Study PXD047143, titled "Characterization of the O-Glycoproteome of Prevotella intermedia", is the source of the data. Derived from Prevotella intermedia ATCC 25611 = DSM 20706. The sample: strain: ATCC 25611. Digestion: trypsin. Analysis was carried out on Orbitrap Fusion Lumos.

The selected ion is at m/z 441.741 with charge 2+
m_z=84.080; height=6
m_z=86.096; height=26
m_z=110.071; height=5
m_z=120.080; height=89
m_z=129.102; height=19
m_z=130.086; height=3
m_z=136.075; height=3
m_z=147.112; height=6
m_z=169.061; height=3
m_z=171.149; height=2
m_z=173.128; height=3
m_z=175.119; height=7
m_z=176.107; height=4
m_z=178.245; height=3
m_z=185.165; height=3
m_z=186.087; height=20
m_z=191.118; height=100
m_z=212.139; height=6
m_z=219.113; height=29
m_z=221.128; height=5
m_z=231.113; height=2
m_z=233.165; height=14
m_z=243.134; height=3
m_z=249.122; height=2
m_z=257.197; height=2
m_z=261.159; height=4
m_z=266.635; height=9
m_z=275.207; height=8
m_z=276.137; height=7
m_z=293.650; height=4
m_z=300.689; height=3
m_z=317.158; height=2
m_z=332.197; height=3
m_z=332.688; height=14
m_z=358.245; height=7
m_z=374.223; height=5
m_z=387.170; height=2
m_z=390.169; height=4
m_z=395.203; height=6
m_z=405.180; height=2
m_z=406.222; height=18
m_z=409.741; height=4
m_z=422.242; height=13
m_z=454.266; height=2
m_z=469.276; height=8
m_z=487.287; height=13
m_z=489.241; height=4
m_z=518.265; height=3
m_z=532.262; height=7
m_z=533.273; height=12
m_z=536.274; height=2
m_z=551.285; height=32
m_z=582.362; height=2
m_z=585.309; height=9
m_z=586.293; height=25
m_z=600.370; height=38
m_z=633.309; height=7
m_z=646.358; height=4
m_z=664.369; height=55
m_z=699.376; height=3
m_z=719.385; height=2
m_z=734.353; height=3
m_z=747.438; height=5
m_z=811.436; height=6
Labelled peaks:
| m/z | ion |
|---|---|
| 84.080 | immonium K-NH3 |
| 86.096 | immonium L/I |
| 120.080 | immonium F |
| 129.102 | y1-H2O |
| 130.086 | y1-NH3 |
| 147.112 | y1 |
| 191.118 | a2 |
| 219.113 | b2 |
| 233.165 | internal-FI-CO |
| 243.134 | internal-IE |
| 257.197 | y2-H2O |
| 261.159 | internal-FI |
| 275.207 | y2 |
| 276.137 | internal-M[+15.9949]K |
| 300.689 | y5-CH4SO^2 |
| 332.197 | b3 |
| 332.688 | y5^2 |
| 358.245 | y3-CH4SO |
| 374.223 | y6-CH4SO^2 |
| 387.170 | internal-EM[+15.9949]K-H2O |
| 390.169 | internal-IEM[+15.9949] |
| 405.180 | internal-EM[+15.9949]K |
| 406.222 | y6^2 |
| 409.741 | p-CH4SO^2 |
| 422.242 | y3 |
| 487.287 | y4-CH4SO |
| 518.265 | internal-IEM[+15.9949]K |
| 533.273 | y4-H2O |
| 551.285 | y4 |
| 600.370 | y5-CH4SO |
| 646.358 | y5-H2O |
| 664.369 | y5 |
| 747.438 | y6-CH4SO |
| 811.436 | y6 |
Candidates: {"AFIEM[+15.9949]KK": "high, 99%"}
Elemental formula: C40H67N9O11S | Theoretical neutral mass: 881.4681 Da | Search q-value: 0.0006